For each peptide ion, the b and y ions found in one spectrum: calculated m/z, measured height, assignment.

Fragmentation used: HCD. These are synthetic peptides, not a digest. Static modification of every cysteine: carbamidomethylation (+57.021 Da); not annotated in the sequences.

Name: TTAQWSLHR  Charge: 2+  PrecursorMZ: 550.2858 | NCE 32
175.119 <24> = y(1)
203.103 <36> = b(2)
312.178 <19> = y(2)
402.198 <11> = b(4)
413.720 <8> = y(6)^2+
425.262 <12> = y(3)
449.238 <23> = y(7)^2+
499.762 <21> = y(8)^2+
512.294 <58> = y(4)
698.373 <100> = y(5)
826.432 <54> = y(6)
897.469 <74> = y(7)

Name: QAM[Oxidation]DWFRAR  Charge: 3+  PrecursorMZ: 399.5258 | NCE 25
175.119 <5> = y(1)
200.103 <2> = b(2)
201.632 <4> = y(3)^2+
246.156 <3> = y(2)
275.166 <30> = y(4)^2+
368.206 <100> = y(5)^2+
425.720 <88> = y(6)^2+
499.237 <44> = y(7)^2+
534.756 <21> = y(8)^2+

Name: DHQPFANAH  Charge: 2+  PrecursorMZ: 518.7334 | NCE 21
156.077 <41> = y(1)
253.093 <65> = b(2)
341.157 <5> = y(3)
381.152 <71> = b(3)
412.194 <5> = y(4)
461.220 <23> = y(8)^2+
656.315 <100> = y(6)
784.374 <18> = y(7)
881.390 <19> = b(8)

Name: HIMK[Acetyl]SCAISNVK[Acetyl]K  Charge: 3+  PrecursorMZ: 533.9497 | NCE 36
147.113 <38> = y(1)
251.150 <35> = b(2)
276.652 <24> = b(4)^2+
317.218 <72> = y(2)
320.168 <24> = b(5)^2+
382.191 <17> = b(3)
416.287 <48> = y(3)
524.776 <29> = y(9)^2+
530.330 <15> = y(4)
552.296 <59> = b(4)
617.362 <100> = y(5)
639.328 <27> = b(5)
730.446 <35> = y(6)
799.359 <21> = b(6)
801.483 <23> = y(7)
870.396 <40> = b(7)

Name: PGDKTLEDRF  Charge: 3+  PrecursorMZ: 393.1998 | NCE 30
155.081 <6> = b(2)
166.086 <9> = y(1)
199.605 <2> = b(4)^2+
219.111 <14> = y(3)^2+
250.129 <11> = b(5)^2+
270.108 <19> = b(3)
306.671 <4> = b(6)^2+
322.187 <28> = y(2)
398.203 <20> = b(4)
437.214 <54> = y(3)
454.745 <17> = y(7)^2+
499.251 <7> = b(5)
512.259 <4> = y(8)^2+
540.770 <44> = y(9)^2+
566.257 <100> = y(4)
679.341 <60> = y(5)
780.389 <50> = y(6)
908.484 <3> = y(7)